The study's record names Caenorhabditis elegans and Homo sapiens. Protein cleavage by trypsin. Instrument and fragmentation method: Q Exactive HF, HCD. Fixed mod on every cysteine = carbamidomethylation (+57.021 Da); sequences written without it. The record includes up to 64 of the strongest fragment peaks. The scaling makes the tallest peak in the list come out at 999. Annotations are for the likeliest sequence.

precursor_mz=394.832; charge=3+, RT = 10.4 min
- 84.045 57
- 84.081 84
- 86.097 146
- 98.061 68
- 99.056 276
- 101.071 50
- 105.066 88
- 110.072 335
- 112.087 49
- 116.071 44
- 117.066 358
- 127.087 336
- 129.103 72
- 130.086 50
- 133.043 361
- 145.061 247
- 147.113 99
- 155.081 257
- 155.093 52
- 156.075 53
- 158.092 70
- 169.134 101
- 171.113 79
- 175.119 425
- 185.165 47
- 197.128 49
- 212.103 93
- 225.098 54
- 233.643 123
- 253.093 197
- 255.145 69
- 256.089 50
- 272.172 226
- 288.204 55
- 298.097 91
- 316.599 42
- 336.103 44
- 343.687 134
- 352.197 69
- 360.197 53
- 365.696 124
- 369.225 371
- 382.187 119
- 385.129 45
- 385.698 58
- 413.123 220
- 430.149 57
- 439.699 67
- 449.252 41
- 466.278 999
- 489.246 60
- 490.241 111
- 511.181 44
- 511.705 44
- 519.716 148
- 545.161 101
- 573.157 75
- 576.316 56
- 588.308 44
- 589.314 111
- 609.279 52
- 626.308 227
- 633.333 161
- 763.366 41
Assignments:
y(4)	466.28
y(1)	175.12
y(3)	369.23
imm. C(cam)	133.04
a(2)	117.07
imm. H	110.07
b(2)	145.06
y(5)	626.31
y(2)	272.17
internal CDH	413.12
internal DH	253.09
y(8)^2	519.72
y(4)^2	233.64
y(6)^2	382.19
internal HC	298.10
internal CDHC	573.16
y(1)-NH3	158.09
y(3)-NH3	352.20
y(2)-NH3	255.15
y(7)^2	439.70
internal DH-CO	225.10
y(5)-NH3	609.28
imm. R-NH3	112.09
y(6)	763.37
y(4)-NH3	449.25
Ranked matches:
1. GSCDHCPPPR (99%)
Mods: only the fixed ones; Chemical formula: C46H71N17O16S2; Calculated mass: 1181.4706 Da; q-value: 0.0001; Stretches of unproven order: G1-S2